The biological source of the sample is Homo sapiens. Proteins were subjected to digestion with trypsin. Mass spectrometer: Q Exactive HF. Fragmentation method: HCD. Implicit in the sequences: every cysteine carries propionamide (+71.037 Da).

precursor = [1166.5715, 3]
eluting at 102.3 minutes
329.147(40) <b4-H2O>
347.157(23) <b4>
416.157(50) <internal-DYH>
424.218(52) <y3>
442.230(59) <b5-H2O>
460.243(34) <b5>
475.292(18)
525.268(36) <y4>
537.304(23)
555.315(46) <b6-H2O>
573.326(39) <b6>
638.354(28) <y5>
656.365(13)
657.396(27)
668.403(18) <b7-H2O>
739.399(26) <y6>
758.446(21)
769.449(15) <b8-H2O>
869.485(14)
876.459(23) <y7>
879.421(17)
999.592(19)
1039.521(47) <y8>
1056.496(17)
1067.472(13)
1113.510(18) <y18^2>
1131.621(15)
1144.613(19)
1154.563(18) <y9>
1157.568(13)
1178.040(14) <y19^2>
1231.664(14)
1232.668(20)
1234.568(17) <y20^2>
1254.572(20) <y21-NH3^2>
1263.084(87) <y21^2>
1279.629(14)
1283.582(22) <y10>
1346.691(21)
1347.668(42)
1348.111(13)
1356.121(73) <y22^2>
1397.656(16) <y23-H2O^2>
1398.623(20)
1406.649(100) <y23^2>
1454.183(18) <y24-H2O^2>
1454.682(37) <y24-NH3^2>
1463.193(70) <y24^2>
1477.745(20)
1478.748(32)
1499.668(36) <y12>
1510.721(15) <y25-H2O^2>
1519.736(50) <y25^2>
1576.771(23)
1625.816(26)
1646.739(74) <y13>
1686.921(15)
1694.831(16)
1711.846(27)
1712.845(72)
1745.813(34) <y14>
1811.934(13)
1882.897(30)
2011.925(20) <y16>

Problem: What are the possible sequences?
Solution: SSATLLLTWGLEDVEHVFSEEDYHTLTNYK
Certainty: very strong
Competing matches: none in contention

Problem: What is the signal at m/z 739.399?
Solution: The signal at m/z 739.399 corresponds to y6, namely the last 6 residues (TLTNYK), charge 1+.

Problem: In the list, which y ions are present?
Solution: y3, y4, y5, y6, y7, y8, y9, y10, y12, y13, y14, y16, y18, y19, y20, y21, y22, y23, y24 and y25.

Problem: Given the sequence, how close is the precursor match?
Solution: The theoretical value, m/z 1166.5631, yields a relative error of +7.2 ppm.